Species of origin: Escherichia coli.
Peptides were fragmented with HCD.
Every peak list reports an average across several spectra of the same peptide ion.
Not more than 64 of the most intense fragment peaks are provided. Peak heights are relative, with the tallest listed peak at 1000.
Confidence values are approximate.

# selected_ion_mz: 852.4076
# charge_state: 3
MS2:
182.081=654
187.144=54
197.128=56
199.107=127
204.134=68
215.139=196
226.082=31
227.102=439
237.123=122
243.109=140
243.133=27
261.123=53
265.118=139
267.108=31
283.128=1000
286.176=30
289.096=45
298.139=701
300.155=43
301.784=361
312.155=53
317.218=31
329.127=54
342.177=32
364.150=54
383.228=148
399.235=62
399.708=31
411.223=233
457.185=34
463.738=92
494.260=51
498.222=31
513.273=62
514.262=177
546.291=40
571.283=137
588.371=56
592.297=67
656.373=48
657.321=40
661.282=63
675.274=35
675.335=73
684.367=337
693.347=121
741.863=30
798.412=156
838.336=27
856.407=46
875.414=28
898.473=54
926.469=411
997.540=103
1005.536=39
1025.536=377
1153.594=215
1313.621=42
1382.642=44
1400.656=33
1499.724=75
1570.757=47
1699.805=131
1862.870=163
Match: RIEDGINQVQC[Carbamidomethyl]SVAEYPEAITY
Estimated confidence: 99%
Modified residues: carbamidomethylation on C11; Elemental formula: C110H171N29O39S; Monoisotopic mass: 2554.2010 Da; Source protein: RNA polymerase sigma factor RpoD (rpoD, P00579); Residues: 122-143; Organism: Escherichia coli; Residues the ladder does not order: R1-E3, P17-I20
Peak labels: [(182.081, "y1"), (187.144, "IT-28 internal"), (197.128, "IT-18 internal"), (199.107, "PE-28 internal"), (215.139, "IT internal"), (227.102, "PE internal"), (243.109, "NQ internal"), (243.133, "IE internal"), (261.123, "YP internal"), (265.118, "y2-18"), (283.128, "y2"), (286.176, "AIT internal"), (289.096, "QC[Carbamidomethyl] internal"), (298.139, "PEA internal"), (300.155, "VAE internal"), (342.177, "NQV internal"), (364.150, "AEY internal"), (399.235, "b3"), (399.708, "b7(2+)"), (411.223, "PEAI internal"), (463.738, "b8(2+)"), (513.273, "b9(2+)"), (514.262, "b4"), (571.283, "b5"), (656.373, "a6"), (657.321, "b11(2+)"), (675.335, "y6-18"), (684.367, "b6"), (693.347, "y6"), (798.412, "b7"), (856.407, "y7"), (898.473, "a8"), (926.469, "b8"), (997.540, "a9"), (1025.536, "b9"), (1153.594, "b10"), (1313.621, "b11"), (1382.642, "b12-18"), (1400.656, "b12"), (1499.724, "b13"), (1570.757, "b14"), (1699.805, "b15"), (1862.870, "b16")]